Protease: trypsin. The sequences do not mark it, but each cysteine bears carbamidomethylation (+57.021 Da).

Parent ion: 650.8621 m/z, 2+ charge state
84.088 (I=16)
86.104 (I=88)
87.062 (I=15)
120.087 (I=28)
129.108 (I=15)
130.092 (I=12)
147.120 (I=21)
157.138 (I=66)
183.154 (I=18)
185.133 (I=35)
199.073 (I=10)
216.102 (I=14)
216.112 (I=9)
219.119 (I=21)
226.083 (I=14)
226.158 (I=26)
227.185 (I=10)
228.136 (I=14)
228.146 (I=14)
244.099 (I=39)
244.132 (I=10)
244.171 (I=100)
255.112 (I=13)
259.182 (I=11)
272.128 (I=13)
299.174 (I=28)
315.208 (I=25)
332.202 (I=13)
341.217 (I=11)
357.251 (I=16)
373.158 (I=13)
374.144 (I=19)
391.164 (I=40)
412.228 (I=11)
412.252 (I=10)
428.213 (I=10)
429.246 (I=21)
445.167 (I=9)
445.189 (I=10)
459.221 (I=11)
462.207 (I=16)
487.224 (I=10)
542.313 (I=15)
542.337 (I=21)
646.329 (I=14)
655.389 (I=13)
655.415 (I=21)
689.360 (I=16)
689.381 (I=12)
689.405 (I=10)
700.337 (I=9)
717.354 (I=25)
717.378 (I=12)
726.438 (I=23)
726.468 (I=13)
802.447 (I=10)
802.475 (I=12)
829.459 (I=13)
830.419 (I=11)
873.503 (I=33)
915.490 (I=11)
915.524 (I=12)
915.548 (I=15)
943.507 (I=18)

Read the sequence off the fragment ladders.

The precursor at m/z 650.8621 with charge 2+ has a neutral mass of 1299.710 Da.

From the C-terminus, the y series, with water plus one proton (19.018) as its origin:
y2 244.171: +225.153 = perhaps K + P (order unknown)
y3 315.208: +71.037 = A
y4 429.246: +114.038 = N
y5 542.337: +113.091 = L/I
y6 655.415: +113.078 = L/I
y7 726.438: +71.023 = A
y8 873.503: +147.065 = F
Mass difference, last y ion to MH+: 427.21 = unidentified residues

The b-ion series, read from the N-terminus, with a start of 1.007 (one proton):
b2 185.133: +184.126 = perhaps A + L/I (order unknown)
b3 299.174: +114.041 = N
b4 428.213: +129.039 = E
b6 646.329: +218.116 = perhaps A + F (order unknown)

Putting the steps together: <184.126>NEFALLNA<225.153>. This is not a full sequence. I and L are not distinguished.

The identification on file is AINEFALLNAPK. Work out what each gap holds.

184.126: AI, 184.121 by calculation
225.153: PK, 225.148 by calculation
The whole peptide comes to 1299.719 Da, against 1299.710 measured.

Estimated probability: 99%
Assigned peaks: 130.092 y1-NH3, 157.138 a2, 185.133 b2, 226.158 y2-H2O, 244.171 y2, 299.174 b3, 315.208 y3, 332.202 FAL internal, 341.217 LLN internal, 373.158 NEF-H2O internal, 391.164 NEF internal, 412.228 y4-NH3, 428.213 b4, 429.246 y4, 462.207 NEFA internal, 542.337 y5, 646.329 b6, 655.415 y6, 726.438 y7, 873.503 y8